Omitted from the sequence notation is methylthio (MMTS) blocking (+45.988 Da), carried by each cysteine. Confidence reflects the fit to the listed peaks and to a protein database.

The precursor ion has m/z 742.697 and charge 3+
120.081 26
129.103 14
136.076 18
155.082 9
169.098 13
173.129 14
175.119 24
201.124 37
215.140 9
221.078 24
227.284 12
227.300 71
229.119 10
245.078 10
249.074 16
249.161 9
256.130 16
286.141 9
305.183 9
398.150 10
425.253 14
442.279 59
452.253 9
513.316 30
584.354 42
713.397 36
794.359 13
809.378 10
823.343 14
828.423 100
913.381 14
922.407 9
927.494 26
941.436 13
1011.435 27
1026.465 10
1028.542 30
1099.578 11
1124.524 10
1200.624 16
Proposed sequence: VCTDSTFLITATVDEAAPGLR
Confidence: secure
Close rivals: none in contention
Molecular formula: C95H156N24O33S2
Calculated monoisotopic mass: 2225.0708 Da
Bond coverage: 12 of 20
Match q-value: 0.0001
Precursor neutral mass: 2225.069 Da
Order not fixed by the main ion series: V1-C2, T3-L8, P18-L20
Fragment ions: {"120.081": "imm F", "155.082": "internal PG", "169.098": "internal AP", "173.129": "internal TV-28", "175.119": "y1", "201.124": "internal TV", "215.140": "internal IT", "221.078": "a2", "245.078": "internal DE", "249.074": "b2", "425.253": "y4-17", "442.279": "y4", "513.316": "y5", "584.354": "y6", "713.397": "y7", "828.423": "y8", "913.381": "b8", "927.494": "y9", "1026.465": "b9", "1028.542": "y10", "1099.578": "y11", "1200.624": "y12"}

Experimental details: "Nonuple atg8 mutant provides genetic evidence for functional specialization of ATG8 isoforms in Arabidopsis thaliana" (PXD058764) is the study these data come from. The sample is from Arabidopsis thaliana. The protease here was trypsin. Which instrument and fragmentation? Orbitrap Exploris 480 and HCD.